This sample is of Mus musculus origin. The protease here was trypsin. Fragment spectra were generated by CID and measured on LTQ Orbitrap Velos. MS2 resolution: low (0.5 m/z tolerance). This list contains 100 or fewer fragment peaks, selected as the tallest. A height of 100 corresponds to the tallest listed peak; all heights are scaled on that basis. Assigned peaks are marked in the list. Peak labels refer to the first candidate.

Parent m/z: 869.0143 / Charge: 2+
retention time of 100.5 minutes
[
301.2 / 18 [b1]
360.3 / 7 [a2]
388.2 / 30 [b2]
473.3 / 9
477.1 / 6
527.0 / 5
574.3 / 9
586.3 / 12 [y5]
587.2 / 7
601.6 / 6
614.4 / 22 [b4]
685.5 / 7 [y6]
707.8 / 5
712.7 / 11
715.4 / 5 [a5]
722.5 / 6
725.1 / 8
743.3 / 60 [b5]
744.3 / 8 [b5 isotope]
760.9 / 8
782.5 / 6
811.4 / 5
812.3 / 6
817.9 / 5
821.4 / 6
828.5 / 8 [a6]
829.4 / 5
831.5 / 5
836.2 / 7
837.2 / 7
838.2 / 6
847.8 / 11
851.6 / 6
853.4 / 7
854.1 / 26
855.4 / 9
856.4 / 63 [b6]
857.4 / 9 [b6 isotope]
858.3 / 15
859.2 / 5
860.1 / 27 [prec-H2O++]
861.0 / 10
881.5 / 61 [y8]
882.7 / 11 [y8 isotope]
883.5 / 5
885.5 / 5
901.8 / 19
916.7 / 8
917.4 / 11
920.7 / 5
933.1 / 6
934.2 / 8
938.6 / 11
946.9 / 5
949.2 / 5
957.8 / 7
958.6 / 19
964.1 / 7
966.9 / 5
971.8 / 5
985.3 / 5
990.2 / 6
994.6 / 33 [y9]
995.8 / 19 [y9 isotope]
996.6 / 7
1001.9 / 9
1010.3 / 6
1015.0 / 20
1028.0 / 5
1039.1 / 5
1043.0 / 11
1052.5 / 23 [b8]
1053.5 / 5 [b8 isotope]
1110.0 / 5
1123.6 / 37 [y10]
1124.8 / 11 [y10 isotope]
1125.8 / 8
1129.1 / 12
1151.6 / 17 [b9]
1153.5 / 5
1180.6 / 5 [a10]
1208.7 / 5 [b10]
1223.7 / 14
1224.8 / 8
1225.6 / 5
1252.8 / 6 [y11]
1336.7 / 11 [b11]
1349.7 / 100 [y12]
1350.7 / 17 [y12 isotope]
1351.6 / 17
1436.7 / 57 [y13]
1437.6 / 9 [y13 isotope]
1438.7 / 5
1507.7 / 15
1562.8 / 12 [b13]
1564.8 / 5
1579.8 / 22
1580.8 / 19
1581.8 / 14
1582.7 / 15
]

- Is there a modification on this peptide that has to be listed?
  Yes, specifically a TMT 6/10/11-plex tag on the N-terminus.

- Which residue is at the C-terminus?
  R, arginine.

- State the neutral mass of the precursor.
  Neutral mass = 2 × (m/z − 1.00728) = 1736.014 Da.

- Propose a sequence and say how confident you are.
  (+229.16)-ASPEELPVVGQLLR - near certain, 99%

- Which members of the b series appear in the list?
  b1, b2, b4, b5, b6, b8, b9, b10, b11 and b13.